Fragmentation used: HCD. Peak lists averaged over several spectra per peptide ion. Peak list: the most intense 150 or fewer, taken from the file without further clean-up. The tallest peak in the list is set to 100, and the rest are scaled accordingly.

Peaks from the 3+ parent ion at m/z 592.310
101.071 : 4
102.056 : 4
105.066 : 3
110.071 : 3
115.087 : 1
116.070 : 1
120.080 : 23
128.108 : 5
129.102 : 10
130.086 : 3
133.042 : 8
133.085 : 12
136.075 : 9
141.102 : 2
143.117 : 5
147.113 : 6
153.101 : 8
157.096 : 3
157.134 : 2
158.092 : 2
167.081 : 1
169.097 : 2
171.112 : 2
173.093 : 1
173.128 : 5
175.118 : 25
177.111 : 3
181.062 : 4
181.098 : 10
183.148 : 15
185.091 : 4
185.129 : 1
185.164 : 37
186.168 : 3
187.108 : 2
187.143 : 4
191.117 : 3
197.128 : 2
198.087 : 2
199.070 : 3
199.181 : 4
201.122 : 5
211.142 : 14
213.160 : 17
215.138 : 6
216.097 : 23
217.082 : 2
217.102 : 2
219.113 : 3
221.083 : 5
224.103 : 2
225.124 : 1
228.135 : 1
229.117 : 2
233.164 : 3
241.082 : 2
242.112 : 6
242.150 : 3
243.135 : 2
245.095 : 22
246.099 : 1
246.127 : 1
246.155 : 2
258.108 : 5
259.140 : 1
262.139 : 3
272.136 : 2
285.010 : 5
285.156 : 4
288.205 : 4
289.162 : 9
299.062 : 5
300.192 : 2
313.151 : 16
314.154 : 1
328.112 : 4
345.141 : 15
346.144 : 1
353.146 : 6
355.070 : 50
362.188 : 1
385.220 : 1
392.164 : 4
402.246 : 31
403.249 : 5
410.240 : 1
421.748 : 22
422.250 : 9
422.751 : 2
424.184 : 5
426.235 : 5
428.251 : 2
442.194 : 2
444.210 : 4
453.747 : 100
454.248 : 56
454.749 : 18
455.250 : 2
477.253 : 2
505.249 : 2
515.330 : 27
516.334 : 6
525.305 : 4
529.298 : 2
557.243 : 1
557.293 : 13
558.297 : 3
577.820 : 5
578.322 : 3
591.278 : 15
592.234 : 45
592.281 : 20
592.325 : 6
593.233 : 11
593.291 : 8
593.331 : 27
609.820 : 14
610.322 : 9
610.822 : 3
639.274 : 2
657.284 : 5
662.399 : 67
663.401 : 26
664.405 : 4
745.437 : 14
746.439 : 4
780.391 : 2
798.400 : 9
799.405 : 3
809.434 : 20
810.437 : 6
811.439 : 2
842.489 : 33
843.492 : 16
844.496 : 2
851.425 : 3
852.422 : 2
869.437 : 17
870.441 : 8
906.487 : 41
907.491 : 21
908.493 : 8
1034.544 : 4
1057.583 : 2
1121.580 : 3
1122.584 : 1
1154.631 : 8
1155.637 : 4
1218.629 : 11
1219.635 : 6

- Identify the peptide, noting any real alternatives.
  IVSQEPSGAPM(+15.99)FILNR (confident)

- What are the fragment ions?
  175.118 (y1), 289.162 (y2), 402.246 (y3), 515.330 (y4), 662.399 (y5), 809.434 (y6), 906.487 (y7), 453.747 (y7 2+), 1034.544 (y9), 1121.580 (y10), 1218.629 (y11), 609.820 (y11 2+), 213.160 (b2), 300.192 (b3), 428.251 (b4), 557.293 (b5), 798.400 (b8), 869.437 (b9), 158.092 (y1-NH3), 272.136 (y2-NH3), 385.220 (y3-NH3), 745.437 (y6-CH4SO), 842.489 (y7-CH4SO), 421.748 (y7-CH4SO 2+), 1057.583 (y10-CH4SO), 1154.631 (y11-CH4SO), 577.820 (y11-CH4SO 2+), 410.240 (b4-H2O), 780.391 (b8-H2O), 851.425 (b9-H2O), 185.164 (a2), 529.298 (a5), 141.102 (internal AP-CO), 157.096 (internal PS-CO), 167.081 (internal PS-H2O), 169.097 (internal AP), 185.091 (internal PS), 187.108 (internal VS), 198.087 (internal SQ-H2O), 216.097 (internal SQ), 217.102 (internal PM(+15.99)-CO), 224.103 (internal PSG-H2O), 228.135 (internal LN), 242.112 (internal PSG), 245.095 (internal PM(+15.99)), 258.108 (internal QE), 313.151 (internal PSGA), 345.141 (internal SQE), 392.164 (internal PM(+15.99)F), 442.194 (internal SQEP), 444.210 (internal VSQE), 505.249 (internal PM(+15.99)FI), 557.243 (internal PSGAPM(+15.99)), 101.071 (imm(Q)), 102.056 (imm(E)), 120.080 (imm(F)), 186.168 (a2 iso1), 246.099 (internal PM(+15.99) iso1), 314.154 (internal PSGA iso1), 346.144 (internal SQE iso1), 403.249 (y3 iso1), 422.250 (y7-CH4SO 2+ iso1), 422.751 (y7-CH4SO 2+ iso2), 454.248 (y7 2+ iso1), 454.749 (y7 2+ iso2), 455.250 (y7 2+ iso3), 516.334 (y4 iso1), 558.297 (b5 iso1), 578.322 (y11-CH4SO 2+ iso1), 610.322 (y11 2+ iso1), 610.822 (y11 2+ iso2), 663.401 (y5 iso1), 664.405 (y5 iso2), 746.439 (y6-CH4SO iso1), 799.405 (b8 iso1), 810.437 (y6 iso1), 811.439 (y6 iso2), 843.492 (y7-CH4SO iso1), 844.496 (y7-CH4SO iso2), 852.422 (b9-H2O iso1), 870.441 (b9 iso1), 907.491 (y7 iso1), 908.493 (y7 iso2), 1122.584 (y10 iso1), 1155.637 (y11-CH4SO iso1), 1219.635 (y11 iso1)